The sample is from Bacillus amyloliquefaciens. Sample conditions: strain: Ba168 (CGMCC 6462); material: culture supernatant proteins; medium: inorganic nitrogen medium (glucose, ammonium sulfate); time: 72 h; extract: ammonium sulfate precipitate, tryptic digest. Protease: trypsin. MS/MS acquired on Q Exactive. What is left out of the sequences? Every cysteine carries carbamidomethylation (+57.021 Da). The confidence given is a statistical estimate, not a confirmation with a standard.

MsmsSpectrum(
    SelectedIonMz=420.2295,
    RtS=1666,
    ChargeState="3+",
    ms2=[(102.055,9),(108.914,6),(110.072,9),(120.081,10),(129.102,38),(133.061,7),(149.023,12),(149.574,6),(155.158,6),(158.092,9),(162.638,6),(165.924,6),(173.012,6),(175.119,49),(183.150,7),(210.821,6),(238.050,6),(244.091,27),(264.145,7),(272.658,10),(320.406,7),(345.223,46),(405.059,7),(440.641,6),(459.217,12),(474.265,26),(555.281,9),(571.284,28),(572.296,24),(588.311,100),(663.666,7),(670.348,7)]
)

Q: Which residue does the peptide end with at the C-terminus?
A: Arginine (R)

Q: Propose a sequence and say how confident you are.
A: SKDQLVNEGIR (0.98)

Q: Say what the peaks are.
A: 588.311: y5+ | 175.119: y1+ | 345.223: y3+ | 571.284: y5-NH3+ | 244.091: int(DQ) | 474.265: y4+ | 572.296: b5+ | 459.217: b4+ | 158.092: y1-NH3+ | 555.281: b5-NH3+ | 102.055: imm. E | 670.348: y6-NH3+

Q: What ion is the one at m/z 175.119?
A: m/z 175.119 is y1+: the last residue (R), charge 1+.

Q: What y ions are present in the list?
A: y1, y3, y4 and y5.

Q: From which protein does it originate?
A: Translation initiation factor IF-3 (infC, A0A9Q3LGF3), residues 3 to 13.

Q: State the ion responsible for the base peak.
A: The m/z 588.311 peak is y5+, meaning the last 5 residues (NEGIR), charge 1+.